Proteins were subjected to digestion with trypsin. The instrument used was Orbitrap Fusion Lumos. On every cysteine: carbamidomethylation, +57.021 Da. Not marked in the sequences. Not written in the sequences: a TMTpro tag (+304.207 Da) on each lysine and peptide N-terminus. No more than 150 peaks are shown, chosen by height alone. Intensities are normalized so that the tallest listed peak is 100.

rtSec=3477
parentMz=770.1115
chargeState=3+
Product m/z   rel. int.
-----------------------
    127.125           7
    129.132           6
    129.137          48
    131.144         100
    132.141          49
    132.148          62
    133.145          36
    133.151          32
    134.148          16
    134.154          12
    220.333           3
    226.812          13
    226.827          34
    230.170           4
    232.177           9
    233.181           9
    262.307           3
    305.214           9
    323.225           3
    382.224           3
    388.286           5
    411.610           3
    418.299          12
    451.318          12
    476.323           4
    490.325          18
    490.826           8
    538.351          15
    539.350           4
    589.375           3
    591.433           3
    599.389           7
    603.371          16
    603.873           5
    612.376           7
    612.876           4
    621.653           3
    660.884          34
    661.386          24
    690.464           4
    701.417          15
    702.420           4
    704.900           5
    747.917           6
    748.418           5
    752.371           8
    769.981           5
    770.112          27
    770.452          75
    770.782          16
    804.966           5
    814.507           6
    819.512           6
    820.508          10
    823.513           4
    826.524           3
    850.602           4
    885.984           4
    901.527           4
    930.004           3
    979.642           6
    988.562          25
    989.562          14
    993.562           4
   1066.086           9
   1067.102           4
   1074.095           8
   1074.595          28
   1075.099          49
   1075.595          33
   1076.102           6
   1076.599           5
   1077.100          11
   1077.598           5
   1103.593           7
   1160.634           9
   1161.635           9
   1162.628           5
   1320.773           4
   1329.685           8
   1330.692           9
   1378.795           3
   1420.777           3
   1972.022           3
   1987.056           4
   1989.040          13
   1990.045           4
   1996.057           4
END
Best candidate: LKEPEN(+0.98)SSIYSK
Estimated confidence: 99%
Calculated mass: 2307.3144 Da
Explained intensity: 58%
Bonds covered: 10 of 11
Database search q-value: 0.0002
Order not shown by the fragments: P4-E5
Matched peaks: reporter ion 127.125, reporter ion 129.132, reporter ion 129.137, reporter ion 131.144, reporter ion 132.141, reporter ion 132.148, reporter ion 133.145, reporter ion 133.151, reporter ion 134.148, reporter ion 134.154, whole tag 305.214, b1 418.299, y1 451.318, b3^2 490.325, b3^2 13C 490.826, y2 538.351, y2 13C 539.350, b5^2 603.371, b5^2 13C 603.873, b6^2 660.884, b6^2 13C 661.386, y3 701.417, y3 13C 702.420, b8^2 747.917, b8^2 13C 748.418, parent^3 770.112, y4 814.507, b2 850.602, b10^2 885.984, y5 901.527, b3 979.642, y6 988.562, y6 13C 989.562, y7 1103.593, b6 1320.773, y9 1329.685, y9 13C 1330.692